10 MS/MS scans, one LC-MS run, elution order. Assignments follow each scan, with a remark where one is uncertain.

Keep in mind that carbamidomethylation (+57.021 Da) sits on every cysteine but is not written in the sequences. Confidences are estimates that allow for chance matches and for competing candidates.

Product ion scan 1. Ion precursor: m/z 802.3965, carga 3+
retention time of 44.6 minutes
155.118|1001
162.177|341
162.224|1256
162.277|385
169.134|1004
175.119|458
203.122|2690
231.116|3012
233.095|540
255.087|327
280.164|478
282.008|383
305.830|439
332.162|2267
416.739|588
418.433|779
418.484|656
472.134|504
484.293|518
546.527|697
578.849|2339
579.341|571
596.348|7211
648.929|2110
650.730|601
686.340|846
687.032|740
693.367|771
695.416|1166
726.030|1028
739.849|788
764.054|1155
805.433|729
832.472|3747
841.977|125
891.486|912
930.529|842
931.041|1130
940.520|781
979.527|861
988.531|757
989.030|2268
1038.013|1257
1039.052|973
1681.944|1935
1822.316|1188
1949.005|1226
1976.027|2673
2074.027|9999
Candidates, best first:
1. VMTPVTS[+79.9663]GKTS[+79.9663]PVKHVPQPVR 45%
2. VMTPVT[+79.9663]SGKTS[+79.9663]PVKHVPQPVR 25%
3. VMTPVTS[+79.9663]GKT[+79.9663]SPVKHVPQPVR 10%
4. VMTPVT[+79.9663]SGKT[+79.9663]SPVKHVPQPVR 5%
5. something else 15%
Marked peaks, assuming the first:
- 175.119: y1 +R
- 596.348: y5
- 695.416: y6 +V
- 832.472: y7 +H
- 416.739: y7++
- 578.849: y10++ +PVK
- 805.433: y14++
- 2074.027: y18
- 231.116: b2 +VM
- 332.162: b3 +T
- 1976.027: y18-H3PO4
- 988.531: y18-H3PO4++
- 1039.052: y19-H3PO4++
- 203.122: a2
- 233.095: internal-MT

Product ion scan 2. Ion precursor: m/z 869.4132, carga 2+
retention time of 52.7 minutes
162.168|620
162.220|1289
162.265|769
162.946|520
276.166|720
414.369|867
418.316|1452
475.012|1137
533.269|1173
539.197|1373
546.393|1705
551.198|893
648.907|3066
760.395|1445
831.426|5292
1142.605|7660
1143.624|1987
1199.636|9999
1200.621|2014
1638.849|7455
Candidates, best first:
1. M[+15.9949]GGNYGPTIAVQSEAAR 90%
Marked peaks:
- 533.269: y5
- 760.395: y7 +VQ
- 831.426: y8 +A
- 1142.605: y11 +PTI
- 1199.636: y12 +G
- 539.197: b5

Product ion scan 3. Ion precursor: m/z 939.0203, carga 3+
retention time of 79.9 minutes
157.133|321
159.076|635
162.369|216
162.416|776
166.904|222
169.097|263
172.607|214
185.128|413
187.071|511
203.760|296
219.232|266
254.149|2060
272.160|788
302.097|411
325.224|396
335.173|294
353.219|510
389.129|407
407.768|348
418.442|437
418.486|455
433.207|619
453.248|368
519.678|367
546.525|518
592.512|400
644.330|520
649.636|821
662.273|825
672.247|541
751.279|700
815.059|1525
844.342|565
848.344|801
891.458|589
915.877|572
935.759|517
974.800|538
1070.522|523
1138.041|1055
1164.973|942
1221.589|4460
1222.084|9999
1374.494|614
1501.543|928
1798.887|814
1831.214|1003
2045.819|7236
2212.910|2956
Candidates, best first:
1. DADSDS[+79.9663]VNTMVVHEEEEGEGGDEER 75%
2. DADSDSVNT[+79.9663]MVVHEEEEGEGGDEER 15%
Marked peaks, assuming the first:
- 433.207: y3 +EER
- 662.273: y6 +GGD
- 848.344: y8 +GE
- 1501.543: y13
- 751.279: y13++
- 915.877: y16++ +MVV
- 2045.819: y18 +NT
- 187.071: b2 +DA
- 302.097: b3 +D
- 389.129: b4 +S
- 1164.973: y21-H3PO4++
- 672.247: b7-H3PO4
- 159.076: a2

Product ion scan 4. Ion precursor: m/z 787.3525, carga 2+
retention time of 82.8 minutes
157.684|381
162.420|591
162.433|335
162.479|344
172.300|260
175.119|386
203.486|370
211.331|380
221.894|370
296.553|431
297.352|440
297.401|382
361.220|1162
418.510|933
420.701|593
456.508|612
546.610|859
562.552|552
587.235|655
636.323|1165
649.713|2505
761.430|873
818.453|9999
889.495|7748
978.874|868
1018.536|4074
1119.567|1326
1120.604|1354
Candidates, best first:
1. ADS[+79.9663]TTEAGGMLVVSR 85%
2. ADST[+79.9663]TEAGGMLVVSR 15%
Marked peaks, assuming the first:
- 175.119: y1 +R
- 361.220: y3 +VS
- 761.430: y7
- 818.453: y8 +G
- 889.495: y9 +A
- 1018.536: y10 +E
- 1119.567: y11 +T
- 587.235: b6-H3PO4

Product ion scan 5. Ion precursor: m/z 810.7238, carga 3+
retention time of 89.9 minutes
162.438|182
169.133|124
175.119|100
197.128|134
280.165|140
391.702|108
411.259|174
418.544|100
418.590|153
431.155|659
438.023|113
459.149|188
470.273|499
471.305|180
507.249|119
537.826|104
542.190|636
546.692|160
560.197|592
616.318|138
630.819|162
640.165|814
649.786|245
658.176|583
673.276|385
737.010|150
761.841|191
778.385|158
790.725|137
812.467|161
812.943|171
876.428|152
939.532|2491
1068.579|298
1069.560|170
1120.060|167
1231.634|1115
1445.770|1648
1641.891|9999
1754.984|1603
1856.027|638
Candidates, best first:
1. EDS[+79.9663]YTLPVTLYEPNEKPAKR 60%
2. EDSY[+79.9663]TLPVTLYEPNEKPAKR 25%
Marked peaks, assuming the first:
- 175.119: y1 +R
- 471.305: y4 +PAK
- 939.532: y8
- 470.273: y8++
- 1068.579: y9 +E
- 1231.634: y10 +Y
- 616.318: y10++
- 1445.770: y12 +TL
- 1641.891: y14 +PV
- 1754.984: y15 +L
- 1856.027: y16 +T
- 812.943: y14-NH3++
- 658.176: b5-H2O
- 169.133: internal-PV-CO
- 197.128: internal-PV
- 411.259: internal-TLPV

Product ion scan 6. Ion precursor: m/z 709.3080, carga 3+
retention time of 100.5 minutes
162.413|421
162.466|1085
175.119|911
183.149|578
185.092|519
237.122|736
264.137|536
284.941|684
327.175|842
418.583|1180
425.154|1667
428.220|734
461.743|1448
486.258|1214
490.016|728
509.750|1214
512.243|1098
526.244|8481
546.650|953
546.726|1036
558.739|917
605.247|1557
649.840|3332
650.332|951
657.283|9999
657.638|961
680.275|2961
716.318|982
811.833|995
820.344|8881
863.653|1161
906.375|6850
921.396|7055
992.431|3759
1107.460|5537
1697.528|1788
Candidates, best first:
1. SRT[+79.9663]PTGPELDATYMGYMR 65%
2. S[+79.9663]RTPTGPELDATYMGYMR 35%
Marked peaks, assuming the first:
- 175.119: y1 +R
- 526.244: y4 +GYM
- 657.283: y5 +M
- 820.344: y6 +Y
- 921.396: y7 +T
- 992.431: y8 +A
- 1107.460: y9 +D
- 425.154: b3 +SRT[+79.9663]
- 680.275: b6 +PTG
- 906.375: b8 +PE
- 327.175: b3-H3PO4
- 605.247: b5-H2O
- 558.739: b10-H2O++

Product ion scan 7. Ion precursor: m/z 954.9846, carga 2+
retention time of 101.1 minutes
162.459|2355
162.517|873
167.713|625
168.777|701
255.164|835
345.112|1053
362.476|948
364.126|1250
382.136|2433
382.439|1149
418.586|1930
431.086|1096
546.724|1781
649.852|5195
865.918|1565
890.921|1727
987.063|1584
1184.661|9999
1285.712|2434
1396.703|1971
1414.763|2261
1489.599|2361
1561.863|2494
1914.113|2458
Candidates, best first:
1. EHDIETPYGMLHVVIR 90%
Marked peaks:
- 1184.661: y10
- 1285.712: y11 +T
- 1414.763: y12 +E
- 382.136: b3 +EHD
- 364.126: b3-H2O

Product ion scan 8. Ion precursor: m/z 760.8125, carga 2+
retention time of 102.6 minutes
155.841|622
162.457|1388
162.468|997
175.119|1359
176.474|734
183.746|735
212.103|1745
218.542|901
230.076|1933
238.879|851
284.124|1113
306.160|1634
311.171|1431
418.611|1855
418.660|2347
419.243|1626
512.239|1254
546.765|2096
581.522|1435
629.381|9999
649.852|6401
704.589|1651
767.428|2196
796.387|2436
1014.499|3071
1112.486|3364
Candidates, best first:
1. AAS[+79.9663]VDNSS[+79.9663]PLLMR 90%
2. AAS[+79.9663]VDNS[+79.9663]SPLLMR 5%
Marked peaks, assuming the first:
- 175.119: y1 +R
- 306.160: y2 +M
- 419.243: y3 +L
- 629.381: y5 +PL
- 796.387: y6 +S[+79.9663]
- 1112.486: y9 +DNS
- 1014.499: y9-H3PO4
- 212.103: b3-H3PO4
- 311.171: b4-H3PO4
- 230.076: internal-DN

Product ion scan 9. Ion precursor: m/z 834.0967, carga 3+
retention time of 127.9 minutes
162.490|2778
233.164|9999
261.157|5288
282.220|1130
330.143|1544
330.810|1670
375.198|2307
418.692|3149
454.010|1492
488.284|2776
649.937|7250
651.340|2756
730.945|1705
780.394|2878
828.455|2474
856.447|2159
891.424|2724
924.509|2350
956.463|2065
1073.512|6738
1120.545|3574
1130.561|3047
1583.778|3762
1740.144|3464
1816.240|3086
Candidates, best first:
1. FLSNQLSKPTTDFLQEYLNNK 90%
Marked peaks:
- 375.198: y3 +NNK
- 488.284: y4 +L
- 651.340: y5 +Y
- 780.394: y6 +E
- 261.157: b2 +FL
- 1120.545: b19++
- 891.424: y7-NH3
- 233.164: a2

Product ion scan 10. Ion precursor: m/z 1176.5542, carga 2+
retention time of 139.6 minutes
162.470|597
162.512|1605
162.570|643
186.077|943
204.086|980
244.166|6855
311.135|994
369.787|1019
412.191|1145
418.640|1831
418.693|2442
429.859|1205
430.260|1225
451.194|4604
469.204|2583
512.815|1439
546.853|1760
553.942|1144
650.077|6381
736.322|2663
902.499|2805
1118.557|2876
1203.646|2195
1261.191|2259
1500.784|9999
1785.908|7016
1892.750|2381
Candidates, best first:
1. S[+79.9663]GPSSAPSTPLSTEAPDFLSVPK 60%
2. SGPS[+79.9663]SAPSTPLSTEAPDFLSVPK 20%
3. SGPSS[+79.9663]APSTPLSTEAPDFLSVPK 10%
Marked peaks, assuming the first:
- 244.166: y2 +PK
- 430.260: y4 +SV
- 902.499: y8
- 1203.646: y11 +TEA
- 1500.784: y14 +PLS
- 1785.908: y17 +PST
- 311.135: b4-H3PO4
- 469.204: b6-H3PO4

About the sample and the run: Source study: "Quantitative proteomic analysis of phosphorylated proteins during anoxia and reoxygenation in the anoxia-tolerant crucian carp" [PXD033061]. In terms of species, the sample is from Carassius carassius. Experimental condition: material: brain; extract: phosphopeptides (TiO2 enrichment). enzyme=trypsin. Instrument for these spectra: Q Exactive.